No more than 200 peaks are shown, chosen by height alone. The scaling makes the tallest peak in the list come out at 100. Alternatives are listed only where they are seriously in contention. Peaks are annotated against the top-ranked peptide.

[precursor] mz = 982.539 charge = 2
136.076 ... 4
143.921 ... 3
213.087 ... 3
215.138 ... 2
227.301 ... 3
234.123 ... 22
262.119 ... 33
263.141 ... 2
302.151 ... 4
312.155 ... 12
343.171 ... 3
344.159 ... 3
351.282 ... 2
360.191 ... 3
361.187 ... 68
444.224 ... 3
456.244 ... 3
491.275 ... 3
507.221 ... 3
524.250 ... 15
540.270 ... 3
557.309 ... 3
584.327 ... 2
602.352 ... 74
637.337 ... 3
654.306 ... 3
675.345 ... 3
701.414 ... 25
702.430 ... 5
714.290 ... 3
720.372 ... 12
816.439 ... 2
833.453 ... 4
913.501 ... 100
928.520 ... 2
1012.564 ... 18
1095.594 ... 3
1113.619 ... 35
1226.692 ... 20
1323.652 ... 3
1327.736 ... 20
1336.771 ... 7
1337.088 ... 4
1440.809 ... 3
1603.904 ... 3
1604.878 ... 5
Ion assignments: [(136.076, "imm. Y"), (213.087, "internal PD"), (215.138, "internal LT"), (234.123, "a2+"), (262.119, "b2+"), (263.141, "internal VY"), (312.155, "internal VPD"), (343.171, "b3-H2O+"), (344.159, "b3-NH3+"), (361.187, "b3+"), (456.244, "internal PASSL"), (507.221, "b4-NH3+"), (524.250, "b4+"), (557.309, "y11++"), (602.352, "y6+"), (637.337, "b5+"), (701.414, "y7+"), (720.372, "b6-H2O+"), (816.439, "y8+"), (833.453, "b7-H2O+"), (913.501, "y9+"), (1012.564, "y10+"), (1095.594, "y11-H2O+"), (1113.619, "y11+"), (1226.692, "y12+"), (1327.736, "y13+"), (1440.809, "y14+"), (1603.904, "y15+")]
Putative IDs: {"NFVYLTITVPDVPASSLK": "99%"}
Modifications: none
Calculated mass: 1963.0666 Da
Intensity explained: 89%
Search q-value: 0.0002
Protein match: CS domain-containing protein (BJF96_g276, A0A2J8CMA8)
Protein's organism: Verticillium dahliae

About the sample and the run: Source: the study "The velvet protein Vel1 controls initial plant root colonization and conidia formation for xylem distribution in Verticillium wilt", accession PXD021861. The biological source of the sample is Verticillium dahliae JR2. Sample conditions: strain: JR2; material: mycelium; medium: potato dextrose medium; time: 72 h growth; extract: GFP-Trap affinity pull-down. enzyme=trypsin. The instrument in this experiment was Q Exactive HF. Note that fragments of known charge are reported as if singly charged.